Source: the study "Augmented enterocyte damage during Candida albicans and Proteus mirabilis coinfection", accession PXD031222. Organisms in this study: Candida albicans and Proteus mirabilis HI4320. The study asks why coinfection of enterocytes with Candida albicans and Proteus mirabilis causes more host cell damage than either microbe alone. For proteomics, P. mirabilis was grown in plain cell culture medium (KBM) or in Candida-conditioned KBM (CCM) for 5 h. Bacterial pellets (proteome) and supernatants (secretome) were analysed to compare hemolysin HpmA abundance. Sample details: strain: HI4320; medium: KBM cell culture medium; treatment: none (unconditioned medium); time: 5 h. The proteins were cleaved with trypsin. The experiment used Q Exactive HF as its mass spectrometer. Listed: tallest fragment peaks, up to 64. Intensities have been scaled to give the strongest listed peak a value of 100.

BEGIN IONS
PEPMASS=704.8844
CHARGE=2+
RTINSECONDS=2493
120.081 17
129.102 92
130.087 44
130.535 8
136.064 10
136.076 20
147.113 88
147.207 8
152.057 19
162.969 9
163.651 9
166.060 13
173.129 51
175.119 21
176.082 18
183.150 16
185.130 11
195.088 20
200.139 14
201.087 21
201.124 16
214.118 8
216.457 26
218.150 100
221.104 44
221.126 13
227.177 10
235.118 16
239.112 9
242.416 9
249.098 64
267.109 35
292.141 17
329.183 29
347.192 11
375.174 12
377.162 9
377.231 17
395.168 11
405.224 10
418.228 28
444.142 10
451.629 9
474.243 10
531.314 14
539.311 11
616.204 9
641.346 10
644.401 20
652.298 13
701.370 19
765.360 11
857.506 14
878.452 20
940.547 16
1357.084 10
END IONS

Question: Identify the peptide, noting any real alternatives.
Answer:
1. LPGHM(ox)NVLLAEAK, confident

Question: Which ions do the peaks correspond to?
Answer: y1-H2O = 129.102 | y1-NH3 = 130.087 | y1 = 147.113 | a2 = 183.150 | y2-H2O = 200.139 | y2-NH3 = 201.124 | y2 = 218.150 | internal PGH = 292.141 | y3-H2O = 329.183 | y3 = 347.192 | a4 = 377.231 | b4 = 405.224 | y4 = 418.228 | y5 = 531.314 | y6 = 644.401 | b7-CH4SO = 701.370 | y8 = 857.506 | b8 = 878.452 | y9-CH4SO = 940.547

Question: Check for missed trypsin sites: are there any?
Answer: None present.

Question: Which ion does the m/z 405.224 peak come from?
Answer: For m/z 405.224, the assignment is b4: the first 4 residues (LPGH), charge 1+.